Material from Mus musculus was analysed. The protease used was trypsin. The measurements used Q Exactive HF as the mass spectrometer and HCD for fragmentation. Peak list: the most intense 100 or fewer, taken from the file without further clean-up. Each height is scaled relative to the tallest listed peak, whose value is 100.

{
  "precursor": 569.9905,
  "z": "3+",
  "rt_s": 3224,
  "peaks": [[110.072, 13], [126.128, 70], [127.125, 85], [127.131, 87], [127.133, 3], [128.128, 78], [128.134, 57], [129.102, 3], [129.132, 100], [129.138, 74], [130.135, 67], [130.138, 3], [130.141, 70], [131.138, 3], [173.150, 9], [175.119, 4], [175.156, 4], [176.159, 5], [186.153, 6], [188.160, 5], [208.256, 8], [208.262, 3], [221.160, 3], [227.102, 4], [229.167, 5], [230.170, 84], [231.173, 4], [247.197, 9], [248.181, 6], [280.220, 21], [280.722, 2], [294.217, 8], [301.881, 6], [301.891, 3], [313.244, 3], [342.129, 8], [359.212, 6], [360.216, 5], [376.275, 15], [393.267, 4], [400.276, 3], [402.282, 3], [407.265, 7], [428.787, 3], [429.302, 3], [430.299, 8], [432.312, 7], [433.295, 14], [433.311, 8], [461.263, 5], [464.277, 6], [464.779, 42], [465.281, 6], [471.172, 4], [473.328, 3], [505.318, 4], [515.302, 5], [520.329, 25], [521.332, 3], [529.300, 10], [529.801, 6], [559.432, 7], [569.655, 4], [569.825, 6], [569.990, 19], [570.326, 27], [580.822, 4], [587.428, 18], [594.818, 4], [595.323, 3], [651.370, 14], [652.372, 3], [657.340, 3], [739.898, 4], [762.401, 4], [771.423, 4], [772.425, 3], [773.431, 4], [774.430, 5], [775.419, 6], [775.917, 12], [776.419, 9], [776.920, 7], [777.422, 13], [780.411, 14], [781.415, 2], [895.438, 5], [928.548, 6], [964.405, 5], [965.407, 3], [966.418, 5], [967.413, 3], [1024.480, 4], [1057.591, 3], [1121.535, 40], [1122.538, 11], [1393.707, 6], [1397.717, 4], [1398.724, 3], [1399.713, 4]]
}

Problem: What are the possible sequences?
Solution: (+229.16)-K(+229.16)PEDEMSGK(+229.16) - 0.99

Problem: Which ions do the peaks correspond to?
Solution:
* 126.128 = reporter ion
* 127.125 = reporter ion
* 127.131 = reporter ion
* 127.133 = reporter ion
* 128.128 = reporter ion
* 128.134 = reporter ion
* 129.132 = reporter ion
* 129.138 = reporter ion
* 130.135 = reporter ion
* 130.138 = reporter ion
* 130.141 = reporter ion
* 131.138 = reporter ion
* 230.170 = whole tag
* 231.173 = whole tag isotope
* 294.217 = b1 2+
* 342.129 = int(PED)
* 376.275 = y1
* 407.265 = b3 2+
* 433.295 = y2
* 464.779 = b4 2+
* 465.281 = b4 2+ isotope
* 471.172 = int(PEDE)
* 520.329 = y3
* 521.332 = y3 isotope
* 529.300 = b5 2+
* 529.801 = b5 2+ isotope
* 559.432 = a1
* 569.990 = parent 3+
* 570.326 = parent 3+ isotope
* 587.428 = b1
* 594.818 = b6 2+
* 595.323 = b6 2+ isotope
* 651.370 = y4
* 652.372 = y4 isotope
* 762.401 = y5-H2O
* 780.411 = y5
* 781.415 = y5 isotope
* 895.438 = y6
* 928.548 = b4
* 1024.480 = y7
* 1057.591 = b5
* 1121.535 = y8
* 1122.538 = y8 isotope

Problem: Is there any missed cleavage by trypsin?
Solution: No missed sites.